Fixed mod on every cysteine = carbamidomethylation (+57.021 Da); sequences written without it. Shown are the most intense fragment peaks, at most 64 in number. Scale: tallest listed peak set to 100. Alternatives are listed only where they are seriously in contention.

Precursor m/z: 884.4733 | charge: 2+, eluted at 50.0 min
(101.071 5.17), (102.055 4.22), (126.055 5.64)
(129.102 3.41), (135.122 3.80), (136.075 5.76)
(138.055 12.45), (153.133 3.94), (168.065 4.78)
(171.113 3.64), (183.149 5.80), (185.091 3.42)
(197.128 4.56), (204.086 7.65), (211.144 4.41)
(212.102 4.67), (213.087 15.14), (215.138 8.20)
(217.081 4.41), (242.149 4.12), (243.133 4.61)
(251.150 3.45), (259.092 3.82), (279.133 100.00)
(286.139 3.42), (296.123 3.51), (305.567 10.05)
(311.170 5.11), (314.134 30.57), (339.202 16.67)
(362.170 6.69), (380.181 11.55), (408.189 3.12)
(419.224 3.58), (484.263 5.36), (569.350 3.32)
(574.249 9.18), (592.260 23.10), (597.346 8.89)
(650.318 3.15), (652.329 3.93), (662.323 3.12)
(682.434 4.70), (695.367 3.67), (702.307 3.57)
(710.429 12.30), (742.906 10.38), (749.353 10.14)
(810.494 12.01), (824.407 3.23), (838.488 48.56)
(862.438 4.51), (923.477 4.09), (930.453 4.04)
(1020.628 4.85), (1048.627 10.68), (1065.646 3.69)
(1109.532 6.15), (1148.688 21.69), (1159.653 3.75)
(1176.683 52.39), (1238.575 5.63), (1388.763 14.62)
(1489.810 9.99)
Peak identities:
- y2 +PY, 279.133
- y3 +T, 380.181
- y5 +PD, 592.260
- y8 +PLQ, 930.453
- b4, 484.263
- b5 +I, 597.346
- b6 +L, 710.429
- b7 +Q, 838.488
- b9 +PL, 1048.627
- b10 +Q, 1176.683
- b12 +PD, 1388.763
- b13 +T, 1489.810
- y3-H2O, 362.170
- y5-H2O, 574.249
- y6-H2O, 702.307
- b10-NH3, 1159.653
- a5, 569.350
- a6, 682.434
- a7, 810.494
- a9, 1020.628
- a10, 1148.688
- int(PL-CO), 183.149
- int(PD-CO), 185.091
- int(PL), 211.144
- int(PD), 213.087
- int(DT), 217.081
- int(LQ), 242.149
- int(PDT-H2O), 296.123
- int(PDT), 314.134
- int(LQP), 339.202
- int(PLQPDT), 652.329
- Imm-Q, 101.071
- Imm-Y, 136.075
Shortlist:
  RNNVILQPLQPDTPY: 99%
PTMs: none
Intensity explained: 75%
Cleavages seen: 8 of 14
Organism: Mus musculus
Neutral mass: 1766.932 Da
Residues whose order the peaks leave open: R1-V4, P8-L9, P11-D12, P14-Y15

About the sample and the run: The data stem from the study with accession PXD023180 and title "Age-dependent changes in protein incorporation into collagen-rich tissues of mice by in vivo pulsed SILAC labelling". Taxonomy: Mus musculus. Male mice were fed a heavy-lysine SILAC diet for 3-week pulses at different ages (weaning to 7 weeks, with or without a 3-week light chase; 12–15 weeks; 42–45 weeks). The study measured new protein incorporation into cartilage, bone, skin and plasma to follow proteome turnover during skeletal growth and ageing. Sample conditions: treatment: pulsed SILAC heavy lysine diet. The digestion used trypsin. Acquired with HCD fragmentation.